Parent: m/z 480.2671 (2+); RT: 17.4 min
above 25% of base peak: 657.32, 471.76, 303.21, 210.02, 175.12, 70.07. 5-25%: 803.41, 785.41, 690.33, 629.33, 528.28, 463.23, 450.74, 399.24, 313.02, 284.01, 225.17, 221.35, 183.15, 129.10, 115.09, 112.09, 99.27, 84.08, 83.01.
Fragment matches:
175.12	y1
303.21	y2
690.33	y5
399.24	b3
528.28	b4
657.32	b5
785.41	b6
629.33	a5
471.76	precursor-NH3(2+)
84.08	imm. K-NH3
112.09	imm. R-NH3
Proposed peptides:
1) RIEEEKR - firm, 99%
Molecular formula: C39H70N14O14
Calculated monoisotopic mass: 958.5196 Da
Precursor error: +0.1 ppm
Share of listed intensity explained: 63%
Bonds covered: 5 of 6
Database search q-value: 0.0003
Source protein: DNA-directed RNA polymerase subunit omega (rpoZ, Q04J38)
Protein positions: 75-81

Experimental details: Species in the dataset: Streptococcus pneumoniae TIGR4 and Streptococcus pneumoniae D39. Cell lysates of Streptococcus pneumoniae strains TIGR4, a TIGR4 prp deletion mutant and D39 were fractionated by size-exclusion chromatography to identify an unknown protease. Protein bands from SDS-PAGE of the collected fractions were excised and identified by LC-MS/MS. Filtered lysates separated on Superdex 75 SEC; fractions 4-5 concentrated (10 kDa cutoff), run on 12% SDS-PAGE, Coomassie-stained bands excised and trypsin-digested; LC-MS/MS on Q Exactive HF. Sample conditions: strain: D39; genotype: wild type; material: cell lysate; extract: size-exclusion fractions 4-5, >10 kDa, SDS-PAGE band. The digest was prepared with trypsin. Data were collected with HCD fragmentation on Q Exactive HF.